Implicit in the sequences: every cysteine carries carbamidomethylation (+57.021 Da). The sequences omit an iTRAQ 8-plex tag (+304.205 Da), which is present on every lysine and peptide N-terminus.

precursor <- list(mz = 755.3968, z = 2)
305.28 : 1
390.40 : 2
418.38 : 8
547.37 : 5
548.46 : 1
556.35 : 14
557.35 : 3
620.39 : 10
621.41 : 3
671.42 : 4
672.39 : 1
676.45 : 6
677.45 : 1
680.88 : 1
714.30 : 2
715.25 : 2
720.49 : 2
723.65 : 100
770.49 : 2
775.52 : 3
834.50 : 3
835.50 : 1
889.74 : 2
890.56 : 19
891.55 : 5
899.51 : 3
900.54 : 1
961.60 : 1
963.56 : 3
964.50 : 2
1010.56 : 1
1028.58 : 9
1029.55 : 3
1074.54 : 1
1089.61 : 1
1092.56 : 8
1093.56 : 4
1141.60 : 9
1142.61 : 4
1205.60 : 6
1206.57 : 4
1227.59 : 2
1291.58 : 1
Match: IEEVDAQM[Oxidation]VR
ID confidence: almost certain, 99%
PTMs: oxidation on M8 | Mass error: -1.4 ppm | Observed mass: 1508.779 Da
Peak annotations:
  390.40 a1
  418.38 b1
  547.37 b2
  548.46 b2 isotope
  620.39 y5
  621.41 y5 isotope
  676.45 b3
  677.45 b3 isotope
  775.52 b4
  834.50 y7
  835.50 y7 isotope
  890.56 b5
  891.55 b5 isotope
  961.60 b6
  963.56 y8
  964.50 y8 isotope
  1089.61 b7
  1092.56 y9
  1093.56 y9 isotope

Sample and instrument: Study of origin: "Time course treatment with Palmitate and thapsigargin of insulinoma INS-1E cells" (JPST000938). The specimen is from Rattus rattus. The sample: material: INS-1E insulinoma cells; strain: INS-1E. Digestion of the proteins employed trypsin. The instrument in this experiment was LTQ Orbitrap Velos; ions were fragmented by CID. MS2 resolution: low (0.5 m/z tolerance).